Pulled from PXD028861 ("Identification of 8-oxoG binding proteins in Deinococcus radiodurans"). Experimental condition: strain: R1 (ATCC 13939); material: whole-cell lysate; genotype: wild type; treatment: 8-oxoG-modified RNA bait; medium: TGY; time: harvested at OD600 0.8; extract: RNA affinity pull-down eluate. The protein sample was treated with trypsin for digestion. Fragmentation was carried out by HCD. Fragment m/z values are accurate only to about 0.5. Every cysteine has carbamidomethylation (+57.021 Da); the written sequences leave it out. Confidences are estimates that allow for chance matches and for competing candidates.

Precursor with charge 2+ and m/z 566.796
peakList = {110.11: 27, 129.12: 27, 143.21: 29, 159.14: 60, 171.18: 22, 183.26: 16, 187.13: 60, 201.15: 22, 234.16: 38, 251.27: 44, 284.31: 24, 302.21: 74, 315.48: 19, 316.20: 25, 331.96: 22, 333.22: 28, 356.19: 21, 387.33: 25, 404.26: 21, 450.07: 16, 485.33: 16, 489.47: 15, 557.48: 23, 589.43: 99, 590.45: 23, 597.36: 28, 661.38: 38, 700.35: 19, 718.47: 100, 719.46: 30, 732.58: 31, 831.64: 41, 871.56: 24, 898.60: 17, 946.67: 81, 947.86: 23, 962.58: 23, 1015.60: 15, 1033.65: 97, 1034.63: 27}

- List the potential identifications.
  1. VSDLEANAVSK	near certain

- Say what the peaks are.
  - y1-18, 129.12
- a2, 159.14
- b2, 187.13
- y2, 234.16
- b3-18, 284.31
- b3, 302.21
- y3-17, 316.20
- y3, 333.22
- a4 or y4-17, 387.33
- y4, 404.26
- y6, 589.43
- y6 13C, 590.45
- b6-18, 597.36
- y7-18, 700.35
- y7, 718.47
- y7 13C, 719.46
- y8, 831.64
- a9, 871.56
- y9, 946.67
- y9 13C, 947.86
- y10-18, 1015.60
- y10, 1033.65
- y10 13C, 1034.63

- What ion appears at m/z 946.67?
  The m/z 946.67 peak is y9, meaning the last 9 residues (DLEANAVSK), charge 1+.

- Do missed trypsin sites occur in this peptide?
  Zero missed sites.

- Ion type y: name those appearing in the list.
  y2, y3, y4, y6, y7, y8, y9 and y10.

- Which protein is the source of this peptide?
  Outer membrane protein SlpA (slpA, Q9RRB6), residues 120 to 130.